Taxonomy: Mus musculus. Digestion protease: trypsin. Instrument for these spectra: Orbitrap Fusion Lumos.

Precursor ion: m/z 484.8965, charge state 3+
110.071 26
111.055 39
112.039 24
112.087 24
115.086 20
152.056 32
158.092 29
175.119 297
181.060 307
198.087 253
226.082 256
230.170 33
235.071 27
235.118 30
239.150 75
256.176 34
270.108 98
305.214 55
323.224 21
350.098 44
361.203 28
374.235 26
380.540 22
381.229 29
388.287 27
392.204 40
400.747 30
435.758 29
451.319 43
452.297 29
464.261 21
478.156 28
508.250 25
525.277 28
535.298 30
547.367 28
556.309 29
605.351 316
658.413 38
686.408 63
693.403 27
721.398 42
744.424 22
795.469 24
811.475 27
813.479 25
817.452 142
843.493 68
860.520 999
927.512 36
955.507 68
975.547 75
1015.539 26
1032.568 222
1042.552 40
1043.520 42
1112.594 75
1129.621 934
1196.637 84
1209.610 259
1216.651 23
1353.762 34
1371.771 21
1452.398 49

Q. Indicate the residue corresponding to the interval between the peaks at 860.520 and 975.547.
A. The gap is 115.027, which matches aspartate (D), residue mass 115.027.

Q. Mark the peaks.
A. 175.119 (y1); 605.351 (y5); 381.229 (y6^2); 860.520 (y7); 975.547 (y8); 1032.568 (y9); 1129.621 (y10); 158.092 (y1-NH3); 392.204 (y3-NH3); 744.424 (y6-NH3); 843.493 (y7-NH3); 1015.539 (y9-NH3); 1112.594 (y10-NH3); 556.309 (y10-H2O^2); 226.082 (b2-H3PO4); 1043.520 (b10-H3PO4); 235.118 (internal PH); 256.176 (internal VR); 270.108 (internal PGD); 452.297 (internal VRPV); 525.277 (internal PGDVR); 110.071 (Imm-H); 112.087 (Imm-R-NH3)

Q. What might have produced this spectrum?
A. [Acetyl]-S[Phospho]NPGDVRPVPHR
Confidence: 99%
Other possibilities: none